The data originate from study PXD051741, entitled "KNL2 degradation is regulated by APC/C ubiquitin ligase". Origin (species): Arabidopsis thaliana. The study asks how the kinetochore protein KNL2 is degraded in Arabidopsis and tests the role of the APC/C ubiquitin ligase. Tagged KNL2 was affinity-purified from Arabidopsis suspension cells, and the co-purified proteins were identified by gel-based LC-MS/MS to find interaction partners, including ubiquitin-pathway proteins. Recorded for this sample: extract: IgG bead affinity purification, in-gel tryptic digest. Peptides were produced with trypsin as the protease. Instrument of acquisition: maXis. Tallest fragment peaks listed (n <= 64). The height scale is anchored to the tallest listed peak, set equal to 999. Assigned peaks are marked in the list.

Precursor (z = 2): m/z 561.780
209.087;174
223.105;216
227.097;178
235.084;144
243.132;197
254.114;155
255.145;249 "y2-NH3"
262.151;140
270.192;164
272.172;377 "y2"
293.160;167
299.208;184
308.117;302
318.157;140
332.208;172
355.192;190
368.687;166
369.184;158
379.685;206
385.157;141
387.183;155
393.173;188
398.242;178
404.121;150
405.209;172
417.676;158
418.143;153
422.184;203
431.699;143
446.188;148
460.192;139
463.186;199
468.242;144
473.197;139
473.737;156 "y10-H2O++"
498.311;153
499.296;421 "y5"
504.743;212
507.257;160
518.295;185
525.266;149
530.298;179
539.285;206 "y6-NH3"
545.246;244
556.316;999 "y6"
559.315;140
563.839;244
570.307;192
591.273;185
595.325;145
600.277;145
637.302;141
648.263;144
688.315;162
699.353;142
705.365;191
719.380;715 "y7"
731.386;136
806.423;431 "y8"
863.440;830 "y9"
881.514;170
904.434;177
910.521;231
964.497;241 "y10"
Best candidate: GTTGSYGGGLPR, 99%
Modified residues: none; Theoretical neutral mass: 1121.5465 Da; Backbone bonds with an ion: 7 of 11; Observed mass: 1121.545 Da; Order not shown by the fragments: G1-T2, G8-L10, P11-R12